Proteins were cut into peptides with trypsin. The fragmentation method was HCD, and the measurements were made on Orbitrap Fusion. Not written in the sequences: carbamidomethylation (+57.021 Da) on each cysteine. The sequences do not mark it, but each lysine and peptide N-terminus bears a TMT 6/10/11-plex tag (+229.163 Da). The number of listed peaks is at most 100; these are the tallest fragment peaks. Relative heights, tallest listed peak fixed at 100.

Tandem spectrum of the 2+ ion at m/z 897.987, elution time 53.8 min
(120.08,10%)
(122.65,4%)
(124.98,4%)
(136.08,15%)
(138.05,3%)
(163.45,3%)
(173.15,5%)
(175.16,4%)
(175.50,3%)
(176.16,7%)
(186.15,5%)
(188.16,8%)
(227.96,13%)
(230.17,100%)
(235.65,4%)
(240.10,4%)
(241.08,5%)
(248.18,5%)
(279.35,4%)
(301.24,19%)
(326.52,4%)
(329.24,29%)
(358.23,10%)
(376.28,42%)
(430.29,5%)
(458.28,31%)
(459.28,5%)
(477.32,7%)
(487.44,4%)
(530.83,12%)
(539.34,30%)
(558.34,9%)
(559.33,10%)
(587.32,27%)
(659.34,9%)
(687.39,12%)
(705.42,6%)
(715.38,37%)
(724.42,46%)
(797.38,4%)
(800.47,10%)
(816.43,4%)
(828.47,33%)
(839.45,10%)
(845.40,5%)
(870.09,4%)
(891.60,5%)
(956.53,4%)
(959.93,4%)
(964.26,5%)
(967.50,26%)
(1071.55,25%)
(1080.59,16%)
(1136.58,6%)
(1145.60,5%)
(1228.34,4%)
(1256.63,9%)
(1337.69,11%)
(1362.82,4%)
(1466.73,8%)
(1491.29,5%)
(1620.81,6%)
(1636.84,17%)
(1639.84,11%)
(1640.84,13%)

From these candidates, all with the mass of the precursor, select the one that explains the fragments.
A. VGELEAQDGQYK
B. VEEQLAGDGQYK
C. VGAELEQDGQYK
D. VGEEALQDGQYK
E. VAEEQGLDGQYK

Option B: VEEQLAGDGQYK. b and y ions that find a matching peak: 11 for A, 16 for B, 11 for C, 13 for D and 9 for E.

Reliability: 0.99
Assignments: imm. Y (136.08) | cleaved tag (230.17) | a(1) (301.24) | b(1) (329.24) | y(1) (376.28) | a(2) (430.29) | b(2) (458.28) | y(2) (539.34) | a(3) (559.33) | b(3) (587.32) | a(4) (687.39) | b(4) (715.38) | y(4) (724.42) | a(5) (800.47) | b(5) (828.47) | y(5) (839.45) | b(7) (956.53) | y(7) (967.50) | b(8) (1071.55) | y(8) (1080.59) | b(10) (1256.63) | y(10) (1337.69) | y(11) (1466.73)